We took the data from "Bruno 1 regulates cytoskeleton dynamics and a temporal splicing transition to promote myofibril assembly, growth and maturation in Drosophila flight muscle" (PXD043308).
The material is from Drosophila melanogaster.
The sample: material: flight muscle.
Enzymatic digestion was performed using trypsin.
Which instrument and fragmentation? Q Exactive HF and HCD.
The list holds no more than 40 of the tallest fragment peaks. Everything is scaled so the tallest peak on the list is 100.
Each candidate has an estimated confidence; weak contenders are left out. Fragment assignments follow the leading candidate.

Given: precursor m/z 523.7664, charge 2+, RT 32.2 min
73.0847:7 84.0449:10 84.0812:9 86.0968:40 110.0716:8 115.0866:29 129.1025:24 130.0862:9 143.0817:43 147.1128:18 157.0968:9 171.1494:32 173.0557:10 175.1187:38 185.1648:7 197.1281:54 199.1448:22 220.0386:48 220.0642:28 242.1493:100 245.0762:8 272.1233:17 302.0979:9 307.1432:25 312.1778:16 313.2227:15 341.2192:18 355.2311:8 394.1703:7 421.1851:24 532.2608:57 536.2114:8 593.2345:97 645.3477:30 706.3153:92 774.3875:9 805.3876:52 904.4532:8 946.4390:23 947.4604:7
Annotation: y1 +K = 147.1128; y2 +C[+57.0215] = 307.1432; y3 +N = 421.1851; y4 +D = 536.2114; y5 +G = 593.2345; y6 +L = 706.3153; y7 +V = 805.3876; y8 +V = 904.4532; b2 +AA = 143.0817; b3 +V = 242.1493; b4 +V = 341.2192; y1-H2O = 129.1025; y1-NH3 = 130.0862; a2 = 115.0866; a4 = 313.2227; internal VV-CO = 171.1494; internal GD = 173.0557; internal VV = 199.1448; imm. K-NH3 = 84.0812; imm. L/I = 86.0968
Interpretation: AAVVLGDNC[+57.0215]K
ID confidence: 0.99
Alternative assignments: none
Mods: carbamidomethylation on C9 | Chemical formula: C43H75N13O15S | Theoretical neutral mass: 1045.5226 Da | Precursor mass error: -4.2 ppm | Backbone bonds with an ion: 8 of 9 | From protein: Bent, isoform F (bt, D1YSG0) | Protein's organism: Drosophila melanogaster
Probably co-isolated: VGDELGYHR/2 at m/z 523.26, with b2 = 157.0968; y1 = 175.1187; b3 = 272.1233; y2 = 312.1778; y4 = 532.2608; y5 = 645.3477; y6 = 774.3875; y8 = 946.4390